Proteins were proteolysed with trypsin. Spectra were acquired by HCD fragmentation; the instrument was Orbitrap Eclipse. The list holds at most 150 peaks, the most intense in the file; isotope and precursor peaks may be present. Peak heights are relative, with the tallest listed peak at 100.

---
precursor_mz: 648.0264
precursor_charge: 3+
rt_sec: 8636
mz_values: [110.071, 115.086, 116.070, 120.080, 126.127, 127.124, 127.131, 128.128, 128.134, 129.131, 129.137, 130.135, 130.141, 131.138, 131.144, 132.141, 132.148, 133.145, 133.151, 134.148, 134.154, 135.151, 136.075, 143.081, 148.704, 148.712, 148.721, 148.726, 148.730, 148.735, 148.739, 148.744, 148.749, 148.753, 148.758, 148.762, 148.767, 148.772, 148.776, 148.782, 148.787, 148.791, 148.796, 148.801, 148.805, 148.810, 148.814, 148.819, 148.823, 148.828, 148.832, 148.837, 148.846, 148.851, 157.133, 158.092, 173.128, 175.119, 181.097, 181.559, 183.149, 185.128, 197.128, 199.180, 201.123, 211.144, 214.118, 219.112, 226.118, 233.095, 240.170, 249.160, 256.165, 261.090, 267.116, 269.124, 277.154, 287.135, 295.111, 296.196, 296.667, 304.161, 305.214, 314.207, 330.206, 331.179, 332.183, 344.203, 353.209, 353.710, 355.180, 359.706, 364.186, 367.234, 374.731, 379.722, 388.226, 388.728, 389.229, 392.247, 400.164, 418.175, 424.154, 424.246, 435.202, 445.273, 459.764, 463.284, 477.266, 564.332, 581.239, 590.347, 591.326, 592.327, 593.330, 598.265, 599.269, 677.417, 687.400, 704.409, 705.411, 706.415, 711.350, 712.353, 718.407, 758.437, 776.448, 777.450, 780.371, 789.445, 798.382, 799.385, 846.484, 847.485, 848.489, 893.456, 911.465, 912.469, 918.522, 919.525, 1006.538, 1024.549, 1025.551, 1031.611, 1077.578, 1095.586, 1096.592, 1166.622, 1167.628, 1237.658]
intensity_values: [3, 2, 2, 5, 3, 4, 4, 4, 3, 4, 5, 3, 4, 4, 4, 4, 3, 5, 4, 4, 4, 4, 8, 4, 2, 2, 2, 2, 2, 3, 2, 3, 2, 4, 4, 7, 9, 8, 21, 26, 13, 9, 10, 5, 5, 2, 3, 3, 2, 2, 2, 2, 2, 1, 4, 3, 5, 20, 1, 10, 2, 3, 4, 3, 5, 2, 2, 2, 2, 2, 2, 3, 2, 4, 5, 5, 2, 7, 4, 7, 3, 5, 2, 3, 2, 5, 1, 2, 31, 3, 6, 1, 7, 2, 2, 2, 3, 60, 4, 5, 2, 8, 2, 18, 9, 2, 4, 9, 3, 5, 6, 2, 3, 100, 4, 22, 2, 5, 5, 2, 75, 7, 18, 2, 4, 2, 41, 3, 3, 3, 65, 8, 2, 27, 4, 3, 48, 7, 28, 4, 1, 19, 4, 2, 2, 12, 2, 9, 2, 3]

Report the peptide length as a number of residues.
15 residues.

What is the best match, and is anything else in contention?
[TMTpro]-SAELAAALLSIYMER (very strong)

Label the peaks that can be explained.
115.086 -> internal-AA-CO, 126.127 -> tag reporter, 127.124 -> tag reporter, 127.131 -> tag reporter, 128.128 -> tag reporter, 128.134 -> tag reporter, 129.131 -> tag reporter, 129.137 -> tag reporter, 130.135 -> tag reporter, 130.141 -> tag reporter, 131.138 -> tag reporter, 131.144 -> tag reporter, 132.141 -> tag reporter, 132.148 -> tag reporter, 133.145 -> tag reporter, 133.151 -> tag reporter, 134.148 -> tag reporter, 134.154 -> tag reporter, 135.151 -> tag reporter, 136.075 -> Y immonium, 143.081 -> internal-AA, 157.133 -> internal-LA-CO, 158.092 -> y1-NH3, 173.128 -> internal-LS-CO, 175.119 -> y1, 185.128 -> internal-LA, 201.123 -> internal-LS, 214.118 -> internal-AAA, 233.095 -> internal-ME-CO, 249.160 -> internal-IY-CO, 256.165 -> internal-LAA, 261.090 -> internal-ME, 267.116 -> internal-YM-CO, 277.154 -> internal-IY, 287.135 -> y2-NH3, 295.111 -> internal-YM, 296.196 -> internal-LLS-H2O, 304.161 -> y2, 305.214 -> whole tag, 314.207 -> internal-LLS, 364.186 -> internal-SIY, 392.247 -> b1, 418.175 -> y3-NH3, 424.154 -> internal-YME, 435.202 -> y3, 445.273 -> b2-H2O, 463.284 -> b2, 564.332 -> a3, 581.239 -> y4-NH3, 592.327 -> b3, 593.330 -> b3 13C, 598.265 -> y4, 599.269 -> y4 13C, 677.417 -> a4, 687.400 -> b4-H2O, 705.411 -> b4, 706.415 -> b4 13C, 711.350 -> y5, 712.353 -> y5 13C, 758.437 -> b5-H2O, 776.448 -> b5, 777.450 -> b5 13C, 780.371 -> y6-H2O, 798.382 -> y6, 799.385 -> y6 13C, 847.485 -> b6, 848.489 -> b6 13C, 893.456 -> y7-H2O, 911.465 -> y7, 912.469 -> y7 13C, 918.522 -> b7, 919.525 -> b7 13C, 1006.538 -> y8-H2O, 1024.549 -> y8, 1025.551 -> y8 13C, 1031.611 -> b8, 1077.578 -> y9-H2O, 1095.586 -> y9, 1096.592 -> y9 13C, 1166.622 -> y10, 1167.628 -> y10 13C, 1237.658 -> y11